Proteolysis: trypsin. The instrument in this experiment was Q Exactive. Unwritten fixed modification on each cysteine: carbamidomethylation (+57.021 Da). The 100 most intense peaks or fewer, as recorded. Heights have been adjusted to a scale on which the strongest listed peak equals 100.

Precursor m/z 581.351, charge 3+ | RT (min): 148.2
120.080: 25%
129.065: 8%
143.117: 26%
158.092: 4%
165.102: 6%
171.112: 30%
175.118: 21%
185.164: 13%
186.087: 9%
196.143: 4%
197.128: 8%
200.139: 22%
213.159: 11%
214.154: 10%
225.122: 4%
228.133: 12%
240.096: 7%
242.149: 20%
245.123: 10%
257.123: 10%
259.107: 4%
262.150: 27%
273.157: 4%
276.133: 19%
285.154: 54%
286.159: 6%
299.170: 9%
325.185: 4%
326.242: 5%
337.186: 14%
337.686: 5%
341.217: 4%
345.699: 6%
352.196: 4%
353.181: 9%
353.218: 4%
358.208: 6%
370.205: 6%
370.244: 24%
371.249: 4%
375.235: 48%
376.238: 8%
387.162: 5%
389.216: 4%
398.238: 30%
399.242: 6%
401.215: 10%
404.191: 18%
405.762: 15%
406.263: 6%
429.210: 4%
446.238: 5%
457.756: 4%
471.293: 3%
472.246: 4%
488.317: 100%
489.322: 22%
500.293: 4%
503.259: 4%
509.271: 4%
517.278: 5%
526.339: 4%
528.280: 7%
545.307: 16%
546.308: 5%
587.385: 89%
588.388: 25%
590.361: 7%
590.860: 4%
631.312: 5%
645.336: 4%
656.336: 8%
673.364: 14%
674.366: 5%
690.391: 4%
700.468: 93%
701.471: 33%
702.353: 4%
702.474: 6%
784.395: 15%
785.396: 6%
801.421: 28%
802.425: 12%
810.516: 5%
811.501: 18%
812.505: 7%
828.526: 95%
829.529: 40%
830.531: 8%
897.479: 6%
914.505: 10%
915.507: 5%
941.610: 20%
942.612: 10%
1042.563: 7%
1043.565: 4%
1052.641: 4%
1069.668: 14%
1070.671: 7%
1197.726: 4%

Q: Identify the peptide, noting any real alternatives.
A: VANIFQQIQLVLLSR [99%]

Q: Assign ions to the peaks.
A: Imm-F (120.080), a2 (143.117), y1-NH3 (158.092), b2 (171.112), y1 (175.118), internal-LV-CO (185.164), internal-AN (186.087), internal-NI-CO (200.139), internal-LV (213.159), internal-QI-CO (214.154), internal-NI (228.133), internal-QI (242.149), y2-NH3 (245.123), internal-QQ (257.123), y2 (262.150), internal-FQ (276.133), b3 (285.154), b3 isotope (286.159), internal-ANI (299.170), internal-LVL (326.242), internal-QLV (341.217), y3-NH3 (358.208), internal-QQI (370.205), a4 (370.244), a4 isotope (371.249), y3 (375.235), y3 isotope (376.238), internal-IFQ (389.216), b4 (398.238), b4 isotope (399.242), internal-FQQ (404.191), y7-H2O++ (405.762), y7-H2O++ isotope (406.263), internal-ANIF (446.238), y4-NH3 (471.293), y4 (488.317), y4 isotope (489.322), internal-NIFQ (503.259), internal-IFQQ (517.278), b5-NH3 (528.280), b5 (545.307), b5 isotope (546.308), y5 (587.385), y5 isotope (588.388), y10-H2O++ (590.361), y10-H2O++ isotope (590.860), b6-NH3 (656.336), b6 (673.364), b6 isotope (674.366), y6 (700.468), y6 isotope (701.471), y6 2nd isotope (702.474), b7-NH3 (784.395), b7-NH3 isotope (785.396), b7 (801.421), b7 isotope (802.425), y7-H2O (810.516), y7-NH3 (811.501), y7-NH3 isotope (812.505), y7 (828.526), y7 isotope (829.529), y7 2nd isotope (830.531), b8-NH3 (897.479), b8 (914.505), b8 isotope (915.507), y8 (941.610), y8 isotope (942.612), b9 (1042.563), b9 isotope (1043.565), y9-NH3 (1052.641), y9 (1069.668), y9 isotope (1070.671), y10 (1197.726)

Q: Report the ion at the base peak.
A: The signal at m/z 488.317 is annotated y4: the last 4 residues (LLSR), charge 1+.